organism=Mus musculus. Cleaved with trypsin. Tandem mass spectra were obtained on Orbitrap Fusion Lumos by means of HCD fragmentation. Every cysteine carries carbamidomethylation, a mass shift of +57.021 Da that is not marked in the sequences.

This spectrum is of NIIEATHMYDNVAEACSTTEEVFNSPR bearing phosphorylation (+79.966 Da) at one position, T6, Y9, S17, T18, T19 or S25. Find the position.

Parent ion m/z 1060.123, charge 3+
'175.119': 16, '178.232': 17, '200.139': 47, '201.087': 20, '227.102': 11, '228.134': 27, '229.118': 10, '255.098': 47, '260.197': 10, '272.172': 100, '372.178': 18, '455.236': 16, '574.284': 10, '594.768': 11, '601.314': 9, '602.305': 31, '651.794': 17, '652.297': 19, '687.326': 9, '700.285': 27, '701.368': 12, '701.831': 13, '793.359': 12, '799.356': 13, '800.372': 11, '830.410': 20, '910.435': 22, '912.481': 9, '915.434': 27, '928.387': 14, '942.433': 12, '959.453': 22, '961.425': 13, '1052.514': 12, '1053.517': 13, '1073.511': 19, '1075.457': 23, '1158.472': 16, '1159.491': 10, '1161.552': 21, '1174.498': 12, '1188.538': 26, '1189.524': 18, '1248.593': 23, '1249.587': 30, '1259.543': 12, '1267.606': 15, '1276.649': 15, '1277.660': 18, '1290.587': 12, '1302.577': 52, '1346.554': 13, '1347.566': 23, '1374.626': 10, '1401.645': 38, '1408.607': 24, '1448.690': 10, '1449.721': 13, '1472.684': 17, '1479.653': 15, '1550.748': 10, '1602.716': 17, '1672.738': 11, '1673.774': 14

A modification at S25 accounts for y5 at 700.285, y6 at 799.356 and y7 at 928.387, whereas one at T19 does not. The signal assigned to y5 at 700.285, y7 at 928.387 and y9 at 1158.472 is compatible with S25 and not with T18. The signal assigned to y5 at 700.285, y7 at 928.387 and y9 at 1158.472 is compatible with S25 and not with S17. S25 is the site: NIIEATHMYDNVAEACSTTEEVFNS(+79.97)PR.

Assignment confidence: 99%
Ions assigned: 175.119: y1, 200.139: a2, 201.087: int EA, 228.134: b2, 229.118: int EV, 272.172: y2, 455.236: y4-H3PO4, 594.768: b10++, 602.305: y5-H3PO4, 651.794: b11++, 652.297: b11++ isotope, 700.285: y5, 701.368: y6-H3PO4, 799.356: y6, 830.410: y7-H3PO4, 910.435: b8, 928.387: y7, 959.453: y8-H3PO4, 1073.511: b9, 1158.472: y9, 1161.552: y10-H3PO4, 1188.538: b10, 1248.593: y11-H3PO4, 1249.587: y11-H3PO4 isotope, 1259.543: y10, 1302.577: b11, 1346.554: y11, 1401.645: b12, 1408.607: y12-H3PO4, 1472.684: b13, 1479.653: y13-H3PO4, 1672.738: b15